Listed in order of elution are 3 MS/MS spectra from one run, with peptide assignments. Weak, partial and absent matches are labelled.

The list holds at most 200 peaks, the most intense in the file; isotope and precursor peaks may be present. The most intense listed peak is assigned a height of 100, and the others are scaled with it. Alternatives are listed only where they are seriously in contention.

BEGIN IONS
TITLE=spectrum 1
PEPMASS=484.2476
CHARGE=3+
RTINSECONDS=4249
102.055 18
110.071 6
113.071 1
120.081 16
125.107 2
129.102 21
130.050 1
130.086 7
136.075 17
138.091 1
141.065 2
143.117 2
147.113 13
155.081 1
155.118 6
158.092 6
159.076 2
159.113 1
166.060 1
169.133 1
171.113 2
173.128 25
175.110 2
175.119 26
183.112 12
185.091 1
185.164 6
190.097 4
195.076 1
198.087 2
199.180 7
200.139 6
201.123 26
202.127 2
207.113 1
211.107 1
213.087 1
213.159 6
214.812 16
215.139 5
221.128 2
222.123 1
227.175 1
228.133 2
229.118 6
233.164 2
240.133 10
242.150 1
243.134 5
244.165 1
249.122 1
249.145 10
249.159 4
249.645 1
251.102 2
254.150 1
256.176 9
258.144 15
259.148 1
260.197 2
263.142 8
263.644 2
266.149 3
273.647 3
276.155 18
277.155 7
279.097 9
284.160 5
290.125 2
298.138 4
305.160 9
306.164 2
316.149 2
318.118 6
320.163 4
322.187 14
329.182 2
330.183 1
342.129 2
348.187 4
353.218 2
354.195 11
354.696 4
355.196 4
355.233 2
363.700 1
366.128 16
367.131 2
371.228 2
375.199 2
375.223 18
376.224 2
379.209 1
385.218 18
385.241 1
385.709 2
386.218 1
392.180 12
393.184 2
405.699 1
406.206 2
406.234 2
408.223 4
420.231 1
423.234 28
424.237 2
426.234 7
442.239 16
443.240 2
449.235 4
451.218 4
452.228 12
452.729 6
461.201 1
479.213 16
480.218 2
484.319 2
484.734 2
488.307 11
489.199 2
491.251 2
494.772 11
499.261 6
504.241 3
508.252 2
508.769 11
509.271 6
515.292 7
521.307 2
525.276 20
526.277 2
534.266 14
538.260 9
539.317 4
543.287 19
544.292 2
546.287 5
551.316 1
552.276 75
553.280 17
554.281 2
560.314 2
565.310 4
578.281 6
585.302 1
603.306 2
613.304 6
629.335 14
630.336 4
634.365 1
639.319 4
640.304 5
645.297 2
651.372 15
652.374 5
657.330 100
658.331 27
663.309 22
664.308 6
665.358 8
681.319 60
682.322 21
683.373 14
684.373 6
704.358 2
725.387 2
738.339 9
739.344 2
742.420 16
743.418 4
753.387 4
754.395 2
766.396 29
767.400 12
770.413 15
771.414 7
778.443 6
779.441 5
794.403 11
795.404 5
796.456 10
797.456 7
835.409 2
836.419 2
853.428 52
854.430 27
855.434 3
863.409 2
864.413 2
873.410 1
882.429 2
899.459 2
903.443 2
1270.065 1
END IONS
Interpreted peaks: none
Peptide call: no peptide assigned

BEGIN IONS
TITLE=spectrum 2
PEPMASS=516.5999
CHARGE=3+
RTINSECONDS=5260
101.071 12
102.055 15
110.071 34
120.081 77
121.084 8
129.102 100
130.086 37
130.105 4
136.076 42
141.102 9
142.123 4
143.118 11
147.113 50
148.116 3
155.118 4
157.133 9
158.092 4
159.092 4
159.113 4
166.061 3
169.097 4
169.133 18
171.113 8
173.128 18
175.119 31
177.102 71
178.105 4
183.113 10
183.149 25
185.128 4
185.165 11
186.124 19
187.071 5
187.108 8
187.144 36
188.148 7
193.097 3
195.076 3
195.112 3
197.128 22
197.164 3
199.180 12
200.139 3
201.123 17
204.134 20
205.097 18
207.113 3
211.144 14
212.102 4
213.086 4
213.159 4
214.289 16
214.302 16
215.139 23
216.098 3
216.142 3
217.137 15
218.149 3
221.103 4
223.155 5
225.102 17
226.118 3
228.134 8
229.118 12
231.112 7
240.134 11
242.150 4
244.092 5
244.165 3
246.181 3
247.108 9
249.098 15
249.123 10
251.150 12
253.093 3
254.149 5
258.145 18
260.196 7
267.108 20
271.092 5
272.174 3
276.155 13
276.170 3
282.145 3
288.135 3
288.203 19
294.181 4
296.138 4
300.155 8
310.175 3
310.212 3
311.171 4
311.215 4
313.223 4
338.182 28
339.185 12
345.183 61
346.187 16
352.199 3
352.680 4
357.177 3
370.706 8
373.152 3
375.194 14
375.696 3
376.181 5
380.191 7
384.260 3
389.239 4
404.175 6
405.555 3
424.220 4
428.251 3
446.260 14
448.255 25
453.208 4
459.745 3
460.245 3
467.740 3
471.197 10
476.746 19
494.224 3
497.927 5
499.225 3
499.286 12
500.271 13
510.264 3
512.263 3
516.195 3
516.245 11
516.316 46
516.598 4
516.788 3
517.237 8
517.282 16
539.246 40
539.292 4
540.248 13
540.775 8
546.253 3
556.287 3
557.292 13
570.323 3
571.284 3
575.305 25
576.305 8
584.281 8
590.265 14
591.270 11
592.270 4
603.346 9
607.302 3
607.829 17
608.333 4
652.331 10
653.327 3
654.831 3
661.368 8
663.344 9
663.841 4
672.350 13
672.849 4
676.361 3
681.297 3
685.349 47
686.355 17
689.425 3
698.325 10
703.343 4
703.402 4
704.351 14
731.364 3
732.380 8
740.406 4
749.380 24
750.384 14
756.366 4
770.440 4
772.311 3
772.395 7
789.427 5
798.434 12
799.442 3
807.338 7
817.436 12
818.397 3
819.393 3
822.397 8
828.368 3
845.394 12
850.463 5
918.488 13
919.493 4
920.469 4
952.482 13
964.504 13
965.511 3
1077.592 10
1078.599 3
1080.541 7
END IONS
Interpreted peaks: none
Peptide call: none found

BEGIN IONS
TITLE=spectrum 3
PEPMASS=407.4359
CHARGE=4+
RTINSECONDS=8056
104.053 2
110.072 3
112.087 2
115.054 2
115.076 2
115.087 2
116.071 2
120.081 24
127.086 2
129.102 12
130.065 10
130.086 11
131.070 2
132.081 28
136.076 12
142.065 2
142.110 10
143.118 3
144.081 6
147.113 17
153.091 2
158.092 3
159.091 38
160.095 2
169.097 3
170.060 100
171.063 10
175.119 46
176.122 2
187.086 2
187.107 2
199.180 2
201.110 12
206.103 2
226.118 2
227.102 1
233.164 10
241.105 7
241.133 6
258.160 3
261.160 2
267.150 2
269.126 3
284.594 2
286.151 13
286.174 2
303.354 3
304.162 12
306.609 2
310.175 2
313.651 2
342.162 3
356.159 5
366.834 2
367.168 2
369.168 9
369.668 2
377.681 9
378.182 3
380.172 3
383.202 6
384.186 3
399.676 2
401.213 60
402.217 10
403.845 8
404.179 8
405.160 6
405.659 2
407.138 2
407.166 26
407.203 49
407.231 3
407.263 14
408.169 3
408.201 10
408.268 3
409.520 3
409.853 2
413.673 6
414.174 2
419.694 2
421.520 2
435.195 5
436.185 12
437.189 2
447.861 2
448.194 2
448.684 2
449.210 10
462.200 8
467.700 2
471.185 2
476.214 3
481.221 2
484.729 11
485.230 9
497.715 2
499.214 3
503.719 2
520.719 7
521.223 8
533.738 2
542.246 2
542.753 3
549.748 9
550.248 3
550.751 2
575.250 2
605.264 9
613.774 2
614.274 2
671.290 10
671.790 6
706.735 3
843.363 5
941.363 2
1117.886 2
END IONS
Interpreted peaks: 175.119: y(1), 304.162: y(2), 401.213: y(3), 201.110: y(3)++, 476.214: y(8)++, 549.748: y(9)++, 613.774: y(10)++, 671.290: y(11)++, 286.151: b(2), 158.092: y(1)-NH3, 383.202: y(3)-H2O, 384.186: y(3)-NH3, 467.700: y(8)-NH3++, 605.264: y(10)-NH3++, 258.160: a(2), 112.087: imm R-NH3, 120.081: imm F, 159.091: imm W, 160.095: imm W isotope, 176.122: y(1) isotope, 402.217: y(3) isotope, 550.248: y(9)++ isotope, 550.751: y(9)++ 2nd isotope, 614.274: y(10)++ isotope, 671.790: y(11)++ isotope
Peptide call: WVDQFNIGLDPER with a calcium ion in place of two protons (+37.947 Da); the site is not settled, probability 0.90

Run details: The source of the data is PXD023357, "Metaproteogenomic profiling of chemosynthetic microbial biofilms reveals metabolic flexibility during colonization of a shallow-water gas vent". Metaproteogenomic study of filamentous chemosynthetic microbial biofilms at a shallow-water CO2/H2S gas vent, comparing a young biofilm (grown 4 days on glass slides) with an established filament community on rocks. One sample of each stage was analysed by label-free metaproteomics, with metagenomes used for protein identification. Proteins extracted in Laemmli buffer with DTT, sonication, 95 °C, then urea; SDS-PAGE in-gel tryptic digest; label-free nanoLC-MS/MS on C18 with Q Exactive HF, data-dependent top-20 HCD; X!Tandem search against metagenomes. Experimental condition: organism: microbial mat metagenome (Epsilon- and Gammaproteobacteria); material: filamentous microbial biofilm; setting: shallow-water marine gas vent, about 3 m depth; extract: total protein, Laemmli buffer and urea, in-gel trypsin digest; method: label-free nanoLC-MS/MS, C18, Q Exactive HF, data-dependent acquisition. Peptides were generated by digestion with trypsin.